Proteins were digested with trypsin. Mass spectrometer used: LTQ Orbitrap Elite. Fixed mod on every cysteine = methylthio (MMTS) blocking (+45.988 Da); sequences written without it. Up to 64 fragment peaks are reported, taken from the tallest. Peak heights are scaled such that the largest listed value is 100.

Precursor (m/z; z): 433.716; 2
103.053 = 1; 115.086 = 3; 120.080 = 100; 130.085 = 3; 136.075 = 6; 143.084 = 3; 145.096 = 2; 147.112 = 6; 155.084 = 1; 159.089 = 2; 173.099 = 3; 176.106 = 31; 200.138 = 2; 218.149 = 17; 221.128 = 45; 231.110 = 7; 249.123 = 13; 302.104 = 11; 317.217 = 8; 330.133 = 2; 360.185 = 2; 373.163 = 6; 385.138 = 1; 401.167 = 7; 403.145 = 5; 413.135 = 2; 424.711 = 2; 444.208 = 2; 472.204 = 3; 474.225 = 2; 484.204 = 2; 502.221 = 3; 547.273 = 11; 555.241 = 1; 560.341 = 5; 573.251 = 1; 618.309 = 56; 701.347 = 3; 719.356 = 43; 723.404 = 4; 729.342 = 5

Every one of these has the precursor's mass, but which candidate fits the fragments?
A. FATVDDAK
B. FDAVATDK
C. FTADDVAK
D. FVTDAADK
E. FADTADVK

FTADDVAK, candidate C. Matched b and y fragment ions: 5 for A, 3 for B, 8 for C, 3 for D and 3 for E.

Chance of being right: 0.99
Peak assignments: 120.080 (immonium F), 618.309 (y6), 221.128 (a2), 719.356 (y7), 218.149 (y2), 249.123 (b2), 547.273 (y5), 317.217 (y3), 231.110 (b2-H2O), 401.167 (int. ADDV), 147.112 (y1), 403.145 (int. TADD), 701.347 (y7-H2O), 130.085 (y1-NH3), 360.185 (y7^2+), 200.138 (y2-H2O), 424.711 (p-H2O^2+)